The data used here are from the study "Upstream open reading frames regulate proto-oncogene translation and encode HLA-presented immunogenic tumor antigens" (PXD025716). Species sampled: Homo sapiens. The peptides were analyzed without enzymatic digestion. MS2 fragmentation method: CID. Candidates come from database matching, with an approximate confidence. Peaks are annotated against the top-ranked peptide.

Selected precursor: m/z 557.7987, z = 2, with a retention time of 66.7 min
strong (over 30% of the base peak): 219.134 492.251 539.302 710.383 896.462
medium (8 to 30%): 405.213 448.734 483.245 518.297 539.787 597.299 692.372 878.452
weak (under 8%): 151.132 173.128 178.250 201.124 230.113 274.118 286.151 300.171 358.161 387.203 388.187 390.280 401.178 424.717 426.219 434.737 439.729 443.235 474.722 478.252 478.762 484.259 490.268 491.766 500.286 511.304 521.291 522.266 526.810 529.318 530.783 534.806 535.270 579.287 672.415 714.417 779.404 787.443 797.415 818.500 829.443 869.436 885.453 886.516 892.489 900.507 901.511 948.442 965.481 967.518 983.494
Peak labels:
219.134 → y2 +SL
405.213 → y3 +W
518.297 → y4 +L
714.417 → y6 +PV
829.443 → y7 +D
286.151 → b2 +ER
401.178 → b3 +D
597.299 → b5 +PV
710.383 → b6 +L
896.462 → b7 +W
448.734 → b7(2+)
983.494 → b8 +S
492.251 → b8(2+)
201.124 → y2-H2O
387.203 → y3-H2O
500.286 → y4-H2O
579.287 → b5-H2O
692.372 → b6-H2O
878.452 → b7-H2O
439.729 → b7-H2O(2+)
965.481 → b8-H2O
483.245 → b8-H2O(2+)
274.118 → int(WS)
300.171 → int(LW)
Top candidate: ERDPVLWSL
ID confidence: high
PTMs: none
Formula: C51H79N13O15
Monoisotopic mass: 1113.5819 Da
Bonds covered: 6 of 8
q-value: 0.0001
Order not shown by the fragments: E1-R2, P4-V5